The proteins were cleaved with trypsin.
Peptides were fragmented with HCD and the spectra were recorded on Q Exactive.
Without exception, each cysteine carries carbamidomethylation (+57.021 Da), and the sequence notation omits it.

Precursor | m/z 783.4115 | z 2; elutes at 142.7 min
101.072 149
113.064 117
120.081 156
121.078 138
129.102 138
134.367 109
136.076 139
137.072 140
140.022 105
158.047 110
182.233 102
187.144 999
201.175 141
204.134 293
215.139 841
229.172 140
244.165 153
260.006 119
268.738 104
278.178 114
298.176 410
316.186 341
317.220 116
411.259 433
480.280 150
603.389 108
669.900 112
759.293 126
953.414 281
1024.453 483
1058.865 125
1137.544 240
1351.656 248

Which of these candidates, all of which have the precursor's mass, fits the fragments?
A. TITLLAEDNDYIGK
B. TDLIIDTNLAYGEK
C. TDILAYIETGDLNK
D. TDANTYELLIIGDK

TITLLAEDNDYIGK, choice A. Matches among the b and y ions: 9 for A, 0 for B, 0 for C and 0 for D.

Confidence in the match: 99%
Annotation: y1-H2O (129.102) | imm. Y (136.076) | a2 (187.144) | y2 (204.134) | b2 (215.139) | b3-H2O (298.176) | b3 (316.186) | y3 (317.220) | b4-H2O (411.259) | y4 (480.280) | y8 (953.414) | y9 (1024.453) | y10 (1137.544) | y12 (1351.656)